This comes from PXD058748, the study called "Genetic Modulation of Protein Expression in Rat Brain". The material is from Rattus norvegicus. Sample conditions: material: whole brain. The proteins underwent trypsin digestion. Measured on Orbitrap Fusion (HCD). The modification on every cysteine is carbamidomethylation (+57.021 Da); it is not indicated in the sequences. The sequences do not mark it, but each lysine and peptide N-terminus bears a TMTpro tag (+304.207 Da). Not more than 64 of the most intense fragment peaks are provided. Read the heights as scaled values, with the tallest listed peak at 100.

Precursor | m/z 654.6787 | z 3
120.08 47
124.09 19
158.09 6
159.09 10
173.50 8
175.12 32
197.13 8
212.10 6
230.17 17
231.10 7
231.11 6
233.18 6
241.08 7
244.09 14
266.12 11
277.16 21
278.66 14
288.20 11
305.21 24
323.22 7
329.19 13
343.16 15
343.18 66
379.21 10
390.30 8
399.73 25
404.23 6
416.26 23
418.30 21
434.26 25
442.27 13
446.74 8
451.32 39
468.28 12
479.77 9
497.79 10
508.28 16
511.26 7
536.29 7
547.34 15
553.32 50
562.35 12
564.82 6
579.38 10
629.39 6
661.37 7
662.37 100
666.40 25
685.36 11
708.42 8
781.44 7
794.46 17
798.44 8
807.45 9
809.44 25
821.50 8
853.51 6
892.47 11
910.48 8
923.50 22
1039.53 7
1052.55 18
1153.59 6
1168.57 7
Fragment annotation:
y1 175.12
y2 288.20
y3 416.26
y4 553.32
y4^2 277.16
y5 666.40
y6 794.46
y7 923.50
y8 1052.55
y9 1153.59
b1 434.26
b2 547.34
b3 662.37
b4 809.44
b5 910.48
b6 1039.53
b7 1168.57
y1-17 158.09
y4-17 536.29
b5-18 892.47
a4 781.44
internal TE 231.10
internal HQ 266.12
internal QIH 379.21
imm(F) 120.08
whole tag 305.21
First choice: ELDFTEEQIHQIR (confidence 99%)
PTMs: only the fixed ones
Formula: C80[13C]7H137N21[15N]2O28
Monoisotopic mass: 1961.0179 Da
Intensity explained: 53%
Order not shown by the fragments: none